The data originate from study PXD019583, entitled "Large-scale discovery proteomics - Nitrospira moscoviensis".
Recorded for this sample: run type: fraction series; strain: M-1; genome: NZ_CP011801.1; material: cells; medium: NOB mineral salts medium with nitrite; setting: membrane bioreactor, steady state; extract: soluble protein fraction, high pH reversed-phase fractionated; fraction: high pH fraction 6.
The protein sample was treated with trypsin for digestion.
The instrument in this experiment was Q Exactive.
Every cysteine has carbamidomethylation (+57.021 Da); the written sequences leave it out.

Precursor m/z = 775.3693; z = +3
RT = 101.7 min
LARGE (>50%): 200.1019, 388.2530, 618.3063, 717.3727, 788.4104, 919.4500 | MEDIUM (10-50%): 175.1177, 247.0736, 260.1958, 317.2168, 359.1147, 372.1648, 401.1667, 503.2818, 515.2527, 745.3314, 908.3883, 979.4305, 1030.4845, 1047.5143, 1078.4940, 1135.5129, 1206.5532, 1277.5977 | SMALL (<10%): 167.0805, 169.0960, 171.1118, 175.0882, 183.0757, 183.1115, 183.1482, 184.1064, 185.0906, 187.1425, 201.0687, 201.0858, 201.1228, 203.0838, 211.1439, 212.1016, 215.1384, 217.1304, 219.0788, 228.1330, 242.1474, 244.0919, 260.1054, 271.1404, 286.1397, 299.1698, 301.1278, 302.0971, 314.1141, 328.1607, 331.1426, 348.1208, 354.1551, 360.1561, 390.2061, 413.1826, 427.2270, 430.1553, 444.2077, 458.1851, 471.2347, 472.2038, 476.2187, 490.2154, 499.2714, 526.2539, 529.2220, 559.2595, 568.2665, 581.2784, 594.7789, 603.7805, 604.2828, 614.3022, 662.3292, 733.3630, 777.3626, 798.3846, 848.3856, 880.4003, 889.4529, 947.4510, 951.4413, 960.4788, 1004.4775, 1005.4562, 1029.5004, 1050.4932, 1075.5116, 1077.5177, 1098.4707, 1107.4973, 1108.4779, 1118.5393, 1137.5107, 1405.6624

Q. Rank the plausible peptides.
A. MDTFIHYAVGAAQMAVDDAGLK
Assignment confidence: 0.99

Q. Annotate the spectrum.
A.
* 788.4104 = y_8
* 919.4500 = y_9
* 717.3727 = y_7
* 618.3063 = y_6
* 388.2530 = y_4
* 200.1019 = internal AQ
* 979.4305 = b_8
* 503.2818 = y_5
* 317.2168 = y_3
* 908.3883 = b_7
* 1078.4940 = b_9
* 1206.5532 = b_11
* 745.3314 = b_6
* 1135.5129 = b_10
* 1030.4845 = y_10-NH3
* 1277.5977 = b_12
* 515.2527 = y_10-H2O²⁺
* 247.0736 = b_2
* 401.1667 = internal AVDD
* 260.1958 = y_2
* 1047.5143 = y_10
* 372.1648 = internal HYA
* 348.1208 = b_3
* 331.1426 = internal AQM
* 175.0882 = internal MA-CO
* 301.1278 = internal HY
* 244.0919 = internal DAG
* 171.1118 = internal AV
* 228.1330 = internal AVG
* 604.2828 = b_11²⁺ 13C
* 1029.5004 = y_10-H2O
* 328.1607 = internal GAAQ
* 242.1474 = internal AGL
* 260.1054 = internal QM
* 271.1404 = internal AAQ
* 490.2154 = b_8²⁺
* 603.7805 = b_11²⁺
* 880.4003 = a_7
* 568.2665 = b_10²⁺
* 471.2347 = internal HYAV
* 594.7789 = b_11-H2O²⁺
* 1405.6624 = b_13
* 299.1698 = internal AVGA
* 219.0788 = a_2
* 302.0971 = internal DDA
* 1118.5393 = y_11
* 286.1397 = internal AVD
* 203.0838 = internal MA
* 559.2595 = b_10-H2O²⁺

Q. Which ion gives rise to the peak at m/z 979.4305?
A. Peak m/z 979.4305 -> b_8: the first 8 residues (MDTFIHYA), charge 1+.

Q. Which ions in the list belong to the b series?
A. b2, b3, b6, b7, b8, b9, b10, b11, b12 and b13.

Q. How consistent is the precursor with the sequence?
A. We calculate m/z 775.3732, so the error is -5.0 ppm.

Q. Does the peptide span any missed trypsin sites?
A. No missed sites.